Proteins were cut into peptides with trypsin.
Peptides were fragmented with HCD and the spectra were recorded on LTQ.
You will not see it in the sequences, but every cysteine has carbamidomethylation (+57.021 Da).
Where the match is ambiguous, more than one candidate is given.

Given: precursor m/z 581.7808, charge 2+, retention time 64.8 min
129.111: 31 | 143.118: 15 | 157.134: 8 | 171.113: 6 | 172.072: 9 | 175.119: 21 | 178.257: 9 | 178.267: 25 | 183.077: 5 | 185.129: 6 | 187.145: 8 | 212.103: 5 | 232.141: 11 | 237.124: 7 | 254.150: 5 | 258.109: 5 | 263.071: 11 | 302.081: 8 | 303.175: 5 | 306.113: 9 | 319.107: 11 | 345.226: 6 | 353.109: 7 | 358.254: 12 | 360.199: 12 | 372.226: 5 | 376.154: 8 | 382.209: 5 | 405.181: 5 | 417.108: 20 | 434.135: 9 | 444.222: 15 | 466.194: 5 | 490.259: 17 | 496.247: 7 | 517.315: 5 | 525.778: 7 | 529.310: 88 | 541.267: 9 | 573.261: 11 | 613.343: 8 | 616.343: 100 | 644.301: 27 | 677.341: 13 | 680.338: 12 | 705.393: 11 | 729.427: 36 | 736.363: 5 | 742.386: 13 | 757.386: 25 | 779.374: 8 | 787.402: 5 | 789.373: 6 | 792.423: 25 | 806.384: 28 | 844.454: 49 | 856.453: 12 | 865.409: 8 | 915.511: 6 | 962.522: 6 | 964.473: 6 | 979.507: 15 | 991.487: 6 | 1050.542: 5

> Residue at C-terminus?
Arginine (R)

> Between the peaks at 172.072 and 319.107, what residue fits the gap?
The difference is 147.035, which corresponds to methionine (M) with oxidation, residue mass 147.035.

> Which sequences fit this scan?
1. GNM(ox)DLSPSGIR, probability 99%

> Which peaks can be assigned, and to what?
143.118 [GI-CO internal], 171.113 [GI internal], 172.072 [b2], 175.119 [y1], 263.071 [M(ox)D internal], 302.081 [b3-NH3], 319.107 [b3], 345.226 [y3], 376.154 [M(ox)DL internal], 417.108 [b4-NH3], 434.135 [b4], 496.247 [y9²⁺], 529.310 [y5], 616.343 [y6], 729.427 [y7], 844.454 [y8], 991.487 [y9]

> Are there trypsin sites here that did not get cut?
No, none.

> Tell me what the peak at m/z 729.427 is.
That peak, m/z 729.427, is y7: the last 7 residues (LSPSGIR), charge 1+.